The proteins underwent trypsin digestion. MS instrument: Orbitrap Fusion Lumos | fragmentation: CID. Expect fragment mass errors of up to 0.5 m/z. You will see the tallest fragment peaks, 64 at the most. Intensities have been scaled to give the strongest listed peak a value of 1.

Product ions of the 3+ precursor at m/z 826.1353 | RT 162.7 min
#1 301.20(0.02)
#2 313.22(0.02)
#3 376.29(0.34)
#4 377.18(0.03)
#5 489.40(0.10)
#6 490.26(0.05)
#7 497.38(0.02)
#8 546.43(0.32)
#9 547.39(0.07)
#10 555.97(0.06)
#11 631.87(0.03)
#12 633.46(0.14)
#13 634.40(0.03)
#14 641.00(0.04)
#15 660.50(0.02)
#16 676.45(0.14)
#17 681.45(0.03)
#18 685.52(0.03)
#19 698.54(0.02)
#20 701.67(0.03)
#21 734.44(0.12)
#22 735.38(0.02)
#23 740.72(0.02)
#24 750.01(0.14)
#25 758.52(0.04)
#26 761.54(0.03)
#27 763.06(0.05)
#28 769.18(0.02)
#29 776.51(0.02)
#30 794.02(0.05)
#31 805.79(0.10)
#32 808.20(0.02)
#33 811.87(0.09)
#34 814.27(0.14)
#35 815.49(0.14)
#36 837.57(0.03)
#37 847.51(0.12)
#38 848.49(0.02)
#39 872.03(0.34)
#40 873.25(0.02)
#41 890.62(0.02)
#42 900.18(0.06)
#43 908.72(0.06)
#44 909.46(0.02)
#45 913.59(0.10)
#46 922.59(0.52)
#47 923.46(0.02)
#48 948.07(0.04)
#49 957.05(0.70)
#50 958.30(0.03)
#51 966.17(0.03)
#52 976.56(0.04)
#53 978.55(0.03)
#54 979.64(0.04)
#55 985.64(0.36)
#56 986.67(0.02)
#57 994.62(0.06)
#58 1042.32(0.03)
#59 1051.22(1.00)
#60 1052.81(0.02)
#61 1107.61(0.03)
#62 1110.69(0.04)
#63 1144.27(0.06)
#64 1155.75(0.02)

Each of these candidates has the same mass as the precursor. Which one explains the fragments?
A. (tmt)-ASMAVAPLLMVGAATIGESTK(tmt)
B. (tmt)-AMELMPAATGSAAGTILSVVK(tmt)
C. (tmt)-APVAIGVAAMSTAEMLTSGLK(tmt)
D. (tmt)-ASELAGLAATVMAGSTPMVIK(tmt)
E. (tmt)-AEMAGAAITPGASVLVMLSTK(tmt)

C

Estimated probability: 99%
Fragment matches:
  376.29 y1
  489.40 y2
  546.43 y3
  633.46 y4
  734.44 y5
  847.51 y6
  978.55 y7
  1107.61 y8
  301.20 b1
  497.38 b3
  681.45 b5
  837.57 b7
  908.72 b8
  979.64 b9
  1110.69 b10
  555.97 b10^2
  685.52 b13^2
  872.03 b16^2
  922.59 b17^2
  966.17 b18^2
  994.62 b19^2
  1051.22 b20^2
  890.62 b8-18
  676.45 b13-18^2
  913.59 b17-18^2
  957.05 b18-18^2
  985.64 b19-18^2
  811.87 y14-17^2 or y14-18^2
  377.18 y1 isotope
  547.39 y3 isotope
  634.40 y4 isotope
  735.38 y5 isotope
  848.49 y6 isotope